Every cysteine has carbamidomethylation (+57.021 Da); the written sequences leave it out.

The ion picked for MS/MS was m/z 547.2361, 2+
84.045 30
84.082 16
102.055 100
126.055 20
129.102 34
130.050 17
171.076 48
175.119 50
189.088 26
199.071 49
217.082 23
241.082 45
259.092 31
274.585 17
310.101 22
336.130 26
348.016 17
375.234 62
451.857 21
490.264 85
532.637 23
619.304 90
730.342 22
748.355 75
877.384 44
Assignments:
* 175.119 = y1
* 375.234 = y3
* 490.264 = y4
* 619.304 = y5
* 748.355 = y6
* 877.384 = y7
* 217.082 = b2
* 730.342 = y6-H2O
* 199.071 = b2-H2O
* 102.055 = a1
* 189.088 = a2
* 241.082 = int EE-H2O
* 259.092 = int EE
* 84.045 = imm(E-H2O)
Assignment: ESEEEDSLR (99%)
Modified residues: none
Monoisotopic mass: 1092.4571 Da
Explained intensity: 74%

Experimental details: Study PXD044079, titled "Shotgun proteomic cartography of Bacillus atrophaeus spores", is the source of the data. organism=Bacillus atrophaeus ATCC 9372. The sample: strain: ATCC 9372; material: spores; extract: SDS-PAGE single band, trypsin digest. The sample was digested using trypsin. Mass spectrometer used: Q Exactive HF.